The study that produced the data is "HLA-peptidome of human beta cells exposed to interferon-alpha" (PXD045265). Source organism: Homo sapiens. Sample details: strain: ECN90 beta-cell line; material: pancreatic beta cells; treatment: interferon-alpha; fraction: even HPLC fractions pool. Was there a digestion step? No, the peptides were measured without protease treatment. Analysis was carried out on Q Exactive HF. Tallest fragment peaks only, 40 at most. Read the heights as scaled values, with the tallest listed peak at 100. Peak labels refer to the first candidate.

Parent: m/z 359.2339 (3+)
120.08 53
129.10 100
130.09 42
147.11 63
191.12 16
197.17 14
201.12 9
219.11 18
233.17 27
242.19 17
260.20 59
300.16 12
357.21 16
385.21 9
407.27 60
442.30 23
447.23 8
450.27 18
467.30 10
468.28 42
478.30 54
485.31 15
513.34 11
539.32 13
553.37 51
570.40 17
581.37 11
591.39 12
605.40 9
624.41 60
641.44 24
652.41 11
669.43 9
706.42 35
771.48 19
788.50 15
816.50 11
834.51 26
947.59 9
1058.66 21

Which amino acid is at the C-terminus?
It is lysine (K).

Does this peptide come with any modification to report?
No modification to report.

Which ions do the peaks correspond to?
mz,ion
147.11,y1
260.20,y2
407.27,y3
478.30,y4
591.39,y5
706.42,y6
834.51,y7
947.59,y8
242.19,b2
485.31,b4
669.43,b6
816.50,b7
129.10,y1-H2O
130.09,y1-NH3
467.30,b4-H2O
468.28,b4-NH3
581.37,b5-NH3
652.41,b6-NH3
641.44,a6
788.50,a7
191.12,internal AF-CO
219.11,internal AF
300.16,internal DLA
357.21,internal LKD
447.23,internal DLAF
120.08,immonium F

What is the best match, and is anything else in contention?
KLKDLAFLK
Confidence: 99%
Alternatives: none in contention

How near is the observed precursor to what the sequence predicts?
Compared with the calculated m/z (359.2340), the error amounts to -0.2 ppm.